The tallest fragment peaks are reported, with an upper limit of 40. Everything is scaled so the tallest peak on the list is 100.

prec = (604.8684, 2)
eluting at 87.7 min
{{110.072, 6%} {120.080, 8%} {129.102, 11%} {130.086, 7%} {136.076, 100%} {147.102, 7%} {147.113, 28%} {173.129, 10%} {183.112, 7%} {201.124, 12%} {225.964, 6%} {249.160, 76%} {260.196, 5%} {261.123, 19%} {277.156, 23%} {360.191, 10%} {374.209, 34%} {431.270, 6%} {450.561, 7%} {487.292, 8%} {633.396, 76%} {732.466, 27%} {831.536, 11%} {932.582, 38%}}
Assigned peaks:
147.113: y1 +K
260.196: y2 +L
633.396: y5 +PYL
732.466: y6 +V
831.536: y7 +V
932.582: y8 +T
277.156: b2 +LY
129.102: y1-H2O
130.086: y1-NH3
360.191: b3-H2O
249.160: a2
173.129: internal TV-CO
183.112: internal TV-H2O
201.124: internal TV
261.123: internal PY
374.209: internal PYL
487.292: internal PYLL
136.076: Y immonium
Top candidate: LYTVVPYLLK
Confidence: 99%
Other contenders: none in contention
Elemental formula: C61H97N11O14; Share of listed intensity explained: 93%; Bonds covered: 6 of 9; Protein's organism: Solanum lycopersicum; Order not fixed by the main ion series: L1-Y2, P6-L8

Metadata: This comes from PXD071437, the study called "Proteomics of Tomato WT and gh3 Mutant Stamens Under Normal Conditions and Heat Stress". The biological material was derived from Solanum lycopersicum. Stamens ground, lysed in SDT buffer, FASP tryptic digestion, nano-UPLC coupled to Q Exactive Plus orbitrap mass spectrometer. Recorded for this sample: strain: Micro-Tom; material: stamens from 10 mm floral buds. Peptides were generated by digestion with trypsin.